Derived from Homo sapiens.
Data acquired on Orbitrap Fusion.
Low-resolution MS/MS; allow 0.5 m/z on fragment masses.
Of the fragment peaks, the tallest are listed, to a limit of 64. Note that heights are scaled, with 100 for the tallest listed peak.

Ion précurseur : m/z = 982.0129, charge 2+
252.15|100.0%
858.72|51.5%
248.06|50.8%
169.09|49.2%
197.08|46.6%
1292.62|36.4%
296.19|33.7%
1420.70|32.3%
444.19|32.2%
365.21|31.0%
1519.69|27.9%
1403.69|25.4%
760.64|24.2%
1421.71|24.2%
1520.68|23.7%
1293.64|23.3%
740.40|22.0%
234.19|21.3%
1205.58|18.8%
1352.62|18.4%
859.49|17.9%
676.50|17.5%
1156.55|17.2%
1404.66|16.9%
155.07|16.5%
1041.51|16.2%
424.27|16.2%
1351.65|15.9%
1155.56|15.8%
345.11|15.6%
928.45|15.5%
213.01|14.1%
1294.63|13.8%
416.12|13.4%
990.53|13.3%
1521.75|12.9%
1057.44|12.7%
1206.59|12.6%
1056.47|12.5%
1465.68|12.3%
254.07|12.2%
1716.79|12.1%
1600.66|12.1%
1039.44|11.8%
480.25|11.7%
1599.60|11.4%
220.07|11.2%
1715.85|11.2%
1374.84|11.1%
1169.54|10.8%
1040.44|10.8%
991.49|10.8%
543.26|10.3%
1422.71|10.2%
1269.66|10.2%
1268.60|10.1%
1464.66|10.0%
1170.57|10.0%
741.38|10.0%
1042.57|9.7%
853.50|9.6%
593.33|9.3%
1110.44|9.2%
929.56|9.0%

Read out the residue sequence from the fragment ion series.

Since the precursor at m/z 982.0129 has charge 2+, its neutral mass is 1962.011 Da.

The y series goes from the C-terminus, and its starting value is water plus a proton (19.018):
y? 155.07: +136.05 = an unresolved gap
y? 252.15: +97.08 = P
y? 365.21: +113.06 = L/I
y? 480.25: +115.04 = D
y? 593.33: +113.08 = L/I
y? 740.40: +147.07 = F
y? 853.50: +113.10 = L/I
y? 990.53: +137.03 = H
y? 1205.58: +215.05 = a gap that may be K/Q + S, or N + T (this step gives no order)
y? 1292.62: +87.04 = S
y? 1420.70: +128.08 = K/Q
y? 1519.69: +98.99 = V
y? 1715.85: +196.16 = a gap that may be P + V (this step gives no order)
MH+ - last y ion: 247.17 = a gap that may be C(+57.02) + S (this step gives no order)

b ions read from the N-terminal end; the starting point is a proton (1.007):
b2 248.06: +247.05 = a gap that may be C(+57.02) + S (this step gives no order)
b3 345.11: +97.05 = P
b4 444.19: +99.08 = V
b5 543.26: +99.07 = V
b? 1110.44: +567.18 = an unresolved gap

Putting the steps together: <gap 247.05>PVV(K/Q)S<gap 215.05>HLFLDLP<gap 136.05>. This is not a full sequence. Any L could be I.

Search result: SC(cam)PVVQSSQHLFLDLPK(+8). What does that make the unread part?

SC(cam) weighs 247.063, for the gap of 247.05.
SQ weighs 215.091, for the gap of 215.05.
K(+8) weighs 136.109, for the gap of 136.05.
Total: 1962.012 Da calculated, 1962.011 Da from the precursor.

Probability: 99%
Matched peaks: 155.07 y1; 220.07 a2; 234.19 y2-H2O; 248.06 b2; 252.15 y2; 345.11 b3; 365.21 y3; 416.12 a4; 444.19 b4; 480.25 y4; 543.26 b5; 593.33 y5; 740.40 y6; 741.38 y6 isotope; 760.64 y13 2+; 853.50 y7; 858.72 y15 2+; 990.53 y8; 1110.44 b10; 1205.58 y10; 1206.59 y10 isotope; 1292.62 y11; 1293.64 y11 isotope; 1352.62 b12-H2O; 1403.69 y12-NH3; 1404.66 y12-NH3 isotope; 1420.70 y12; 1421.71 y12 isotope; 1465.68 b13-H2O; 1519.69 y13; 1520.68 y13 isotope; 1715.85 y15; 1716.79 y15 isotope